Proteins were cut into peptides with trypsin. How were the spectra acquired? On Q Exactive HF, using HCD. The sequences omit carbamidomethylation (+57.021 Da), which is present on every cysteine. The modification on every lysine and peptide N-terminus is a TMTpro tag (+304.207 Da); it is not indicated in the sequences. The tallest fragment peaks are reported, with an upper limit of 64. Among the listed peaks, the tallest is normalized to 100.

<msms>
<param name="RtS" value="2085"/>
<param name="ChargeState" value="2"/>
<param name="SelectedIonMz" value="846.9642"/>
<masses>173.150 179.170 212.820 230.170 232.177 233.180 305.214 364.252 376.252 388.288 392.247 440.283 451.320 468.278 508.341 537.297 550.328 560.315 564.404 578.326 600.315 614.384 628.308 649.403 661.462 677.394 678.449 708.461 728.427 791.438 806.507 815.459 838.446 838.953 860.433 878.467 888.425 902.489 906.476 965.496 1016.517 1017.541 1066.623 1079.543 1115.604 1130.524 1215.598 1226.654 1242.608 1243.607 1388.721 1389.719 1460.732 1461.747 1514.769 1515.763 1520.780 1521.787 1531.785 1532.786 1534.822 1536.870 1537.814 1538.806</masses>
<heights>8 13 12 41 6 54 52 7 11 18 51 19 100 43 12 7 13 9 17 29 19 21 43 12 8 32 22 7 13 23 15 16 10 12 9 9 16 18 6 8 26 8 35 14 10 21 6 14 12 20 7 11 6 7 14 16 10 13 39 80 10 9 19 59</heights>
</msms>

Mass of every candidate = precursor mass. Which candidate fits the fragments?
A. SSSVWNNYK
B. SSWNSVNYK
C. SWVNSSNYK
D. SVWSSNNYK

Answer: C

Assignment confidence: 99%
Marked peaks:
- 451.32: y1 +K
- 614.38: y2 +Y
- 728.43: y3 +N
- 815.46: y4 +S
- 902.49: y5 +S
- 1115.60: y7 +VN
- 392.25: b1 +S
- 578.33: b2 +W
- 677.39: b3 +V
- 791.44: b4 +N
- 878.47: b5 +S
- 965.50: b6 +S
- 1079.54: b7 +N
- 1242.61: b8 +Y
- 560.32: b2-H2O
- 364.25: a1
- 550.33: a2
- 649.40: a3
- 838.45: precursor-NH3^2+
- 305.21: whole tag
- 838.95: precursor-NH3^2+ iso1